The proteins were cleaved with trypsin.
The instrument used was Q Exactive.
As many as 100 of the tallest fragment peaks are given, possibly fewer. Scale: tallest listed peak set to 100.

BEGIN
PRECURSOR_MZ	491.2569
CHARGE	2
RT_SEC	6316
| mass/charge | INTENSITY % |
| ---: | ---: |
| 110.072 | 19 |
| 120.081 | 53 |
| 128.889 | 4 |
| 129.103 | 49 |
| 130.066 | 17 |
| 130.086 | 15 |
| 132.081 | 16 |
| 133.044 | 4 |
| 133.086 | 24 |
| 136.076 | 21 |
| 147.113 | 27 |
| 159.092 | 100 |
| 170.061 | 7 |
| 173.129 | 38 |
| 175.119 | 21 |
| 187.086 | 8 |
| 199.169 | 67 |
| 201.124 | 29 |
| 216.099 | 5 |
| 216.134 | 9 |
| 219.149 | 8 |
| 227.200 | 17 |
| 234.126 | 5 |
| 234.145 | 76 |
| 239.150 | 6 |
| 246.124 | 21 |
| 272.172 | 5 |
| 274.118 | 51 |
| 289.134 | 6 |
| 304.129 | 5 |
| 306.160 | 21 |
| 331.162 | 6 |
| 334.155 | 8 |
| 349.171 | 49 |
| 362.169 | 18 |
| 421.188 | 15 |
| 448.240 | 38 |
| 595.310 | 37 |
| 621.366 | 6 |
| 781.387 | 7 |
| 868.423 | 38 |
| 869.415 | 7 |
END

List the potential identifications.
{"ISWFVDSK": "very high"}

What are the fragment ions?
y(1): 147.11
y(2): 234.15
y(3): 349.17
y(4): 448.24
y(5): 595.31
y(6): 781.39
y(7): 868.42
b(2): 201.12
y(1)-H2O: 129.10
y(1)-NH3: 130.09
y(2)-H2O: 216.13
y(3)-H2O: 331.16
a(2): 173.13
internal SW-CO: 246.12
internal SW: 274.12
internal WF-CO: 306.16
internal WF: 334.16
internal FVD: 362.17
internal SWF: 421.19
imm F: 120.08
imm W: 159.09

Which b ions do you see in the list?
b2.

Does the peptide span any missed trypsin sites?
No site was missed.